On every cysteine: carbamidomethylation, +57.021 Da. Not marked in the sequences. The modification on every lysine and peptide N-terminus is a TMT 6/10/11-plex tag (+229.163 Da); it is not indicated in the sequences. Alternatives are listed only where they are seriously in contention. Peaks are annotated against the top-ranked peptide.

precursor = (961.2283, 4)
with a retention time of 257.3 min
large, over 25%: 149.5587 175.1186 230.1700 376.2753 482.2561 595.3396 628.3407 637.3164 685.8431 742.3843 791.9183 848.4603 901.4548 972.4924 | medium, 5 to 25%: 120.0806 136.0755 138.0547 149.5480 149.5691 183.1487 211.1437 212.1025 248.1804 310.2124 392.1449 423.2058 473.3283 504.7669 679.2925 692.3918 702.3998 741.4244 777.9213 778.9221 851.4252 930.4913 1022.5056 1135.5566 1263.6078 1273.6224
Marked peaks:
| m/z | ion |
|---|---|
| 175.1186 | y1+ |
| 628.3407 | y5+ |
| 741.4244 | y6+ |
| 901.4548 | y7+ |
| 972.4924 | y8+ |
| 1135.5566 | y9+ |
| 1263.6078 | y10+ |
| 851.4252 | y14++ |
| 482.2561 | b2+ |
| 595.3396 | b3+ |
| 692.3918 | b4+ |
| 1273.6224 | b9+ |
| 637.3164 | b9++ |
| 685.8431 | b10++ |
| 742.3843 | b11++ |
| 791.9183 | b12++ |
| 848.4603 | b13++ |
| 1022.5056 | b16++ |
| 183.1487 | int. LP-CO |
| 211.1437 | int. LP |
| 212.1025 | int. PN |
| 310.2124 | int. PLV |
| 423.2058 | int. PPPM |
| 679.2925 | int. PPPEEE |
| 136.0755 | imm(Y) |
| 230.1700 | whole tag |
Putative peptide: DHLPPPEEEPLVLMCGPPPMIQYACLPNLER - very strong, 99%
Modified residues: only the fixed ones
Mass error: -1.9 ppm
Explained intensity: 77%
Bond coverage: 17 of 30
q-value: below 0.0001
Measured neutral mass: 3840.884 Da
Order not fixed by the main ion series: D1-H2, P5-E9, M14-G16, P18-I21, P27-E30

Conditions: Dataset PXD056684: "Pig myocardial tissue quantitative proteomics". Source organism: Sus scrofa domesticus. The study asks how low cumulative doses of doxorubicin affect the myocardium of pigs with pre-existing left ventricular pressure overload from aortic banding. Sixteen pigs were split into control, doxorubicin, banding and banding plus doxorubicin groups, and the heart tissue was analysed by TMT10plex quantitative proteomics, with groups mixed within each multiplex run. Sample details: strain: Large White; material: myocardial tissue. Cleaved with trypsin. Acquired on Orbitrap Fusion with HCD.